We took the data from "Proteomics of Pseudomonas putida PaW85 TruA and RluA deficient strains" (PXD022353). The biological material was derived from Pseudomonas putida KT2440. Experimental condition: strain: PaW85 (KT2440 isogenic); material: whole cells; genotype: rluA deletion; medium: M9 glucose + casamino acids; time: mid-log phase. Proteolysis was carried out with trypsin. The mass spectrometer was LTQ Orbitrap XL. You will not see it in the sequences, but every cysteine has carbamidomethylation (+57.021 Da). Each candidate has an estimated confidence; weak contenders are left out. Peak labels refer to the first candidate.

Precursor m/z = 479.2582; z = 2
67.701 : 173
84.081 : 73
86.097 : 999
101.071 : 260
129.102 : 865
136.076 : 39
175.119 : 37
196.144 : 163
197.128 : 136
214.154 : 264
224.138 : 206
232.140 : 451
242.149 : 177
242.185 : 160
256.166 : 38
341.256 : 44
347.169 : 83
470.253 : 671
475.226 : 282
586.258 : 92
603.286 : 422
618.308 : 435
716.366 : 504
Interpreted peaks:
86.10	immonium L/I
101.07	a1
175.12	y1
214.15	a2
224.14	b2-H2O
232.14	y2
242.15	b2
347.17	y3
470.25	p-H2O^2
475.23	y4
586.26	y5-NH3
603.29	y5
716.37	y6
Candidate: QLIQQDGR
How sure: firm
Chemical formula: C39H68N14O14
Monoisotopic mass: 956.5039 Da
Share of listed intensity explained: 68%
Bonds covered: 6 of 7
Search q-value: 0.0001
From protein: ATP phosphoribosyltransferase regulatory subunit (hisZ, Q88DD7)
Protein positions: 380-387
Order taken from the database: Q1-L2